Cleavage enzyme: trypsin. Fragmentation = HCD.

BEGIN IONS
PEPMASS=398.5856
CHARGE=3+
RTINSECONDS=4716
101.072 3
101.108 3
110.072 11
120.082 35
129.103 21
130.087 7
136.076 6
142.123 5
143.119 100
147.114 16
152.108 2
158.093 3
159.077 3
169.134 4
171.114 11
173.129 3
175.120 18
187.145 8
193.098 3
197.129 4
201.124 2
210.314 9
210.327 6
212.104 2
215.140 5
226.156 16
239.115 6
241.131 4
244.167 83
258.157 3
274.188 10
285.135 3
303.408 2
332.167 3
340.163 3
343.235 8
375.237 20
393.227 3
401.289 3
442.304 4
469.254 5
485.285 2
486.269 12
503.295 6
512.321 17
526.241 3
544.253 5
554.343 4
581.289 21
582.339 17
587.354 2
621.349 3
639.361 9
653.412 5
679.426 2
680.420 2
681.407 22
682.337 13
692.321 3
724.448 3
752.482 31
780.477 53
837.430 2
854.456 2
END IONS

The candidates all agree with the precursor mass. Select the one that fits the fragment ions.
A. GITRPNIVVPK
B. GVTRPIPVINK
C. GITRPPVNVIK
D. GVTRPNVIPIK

Which one? A, GITRPNIVVPK. Matching b and y ions: 7 for A, 1 for B, 3 for C and 1 for D.

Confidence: 0.99
Assignments:
| m/z | ion |
|---|---|
| 101.108 | immonium K |
| 129.103 | y(1)-H2O |
| 130.087 | y(1)-NH3 |
| 143.119 | a(2) |
| 147.114 | y(1) |
| 171.114 | b(2) |
| 226.156 | y(2)-H2O |
| 244.167 | y(2) |
| 343.235 | y(3) |
| 375.237 | y(7)-NH3 2+ |
| 442.304 | y(4) |
| 469.254 | TRPN internal |
| 512.321 | y(9) 2+ |
| 621.349 | b(6)-H2O |
| 639.361 | b(6) |
Probable second peptide in the scan: TTHFGFQTVR/3 at m/z 398.54, with y(1) 175.120, y(2) 274.188, b(3) 340.163, y(4) 503.295, b(5) 544.253, y(7) 854.456